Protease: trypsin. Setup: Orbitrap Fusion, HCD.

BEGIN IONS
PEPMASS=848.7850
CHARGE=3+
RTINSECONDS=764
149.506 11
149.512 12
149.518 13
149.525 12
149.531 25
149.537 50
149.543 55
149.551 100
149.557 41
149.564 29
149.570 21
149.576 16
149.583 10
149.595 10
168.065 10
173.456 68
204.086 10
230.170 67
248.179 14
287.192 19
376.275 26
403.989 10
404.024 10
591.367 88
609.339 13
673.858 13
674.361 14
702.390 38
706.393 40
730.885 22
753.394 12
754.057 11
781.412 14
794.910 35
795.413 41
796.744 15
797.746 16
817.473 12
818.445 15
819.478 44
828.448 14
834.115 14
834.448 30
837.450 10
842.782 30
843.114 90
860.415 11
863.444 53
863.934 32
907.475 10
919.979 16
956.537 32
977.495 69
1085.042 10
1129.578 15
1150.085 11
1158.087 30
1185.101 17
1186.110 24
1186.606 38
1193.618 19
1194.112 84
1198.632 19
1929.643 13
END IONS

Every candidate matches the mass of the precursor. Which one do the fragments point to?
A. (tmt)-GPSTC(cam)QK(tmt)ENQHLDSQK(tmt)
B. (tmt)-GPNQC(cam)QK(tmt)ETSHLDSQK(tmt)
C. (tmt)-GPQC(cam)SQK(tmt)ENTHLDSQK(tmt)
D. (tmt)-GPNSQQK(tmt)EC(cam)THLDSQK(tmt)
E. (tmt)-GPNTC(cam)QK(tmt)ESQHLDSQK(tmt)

Answer: A
b and y ions with a match: 17 for A, 12 for B, 12 for C, 12 for D and 13 for E.

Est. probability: 99%
Peak assignments:
ion	m/z
intact tag	230.17
b1	287.19
y1	376.28
y3	591.37
b7++	609.34
b8++	673.86
b8++ M+1	674.36
y4	706.39
b9++	730.89
y15+++	753.39
b10++	794.91
b10++ M+1	795.41
y5	819.48
y10-NH3++	834.45
precursor-H2O+++	842.78
precursor-NH3+++	843.11
b6	860.42
b11++	863.44
b12++	919.98
y6	956.54
b13++	977.50
b15++	1085.04
y15++	1129.58
y8	1198.63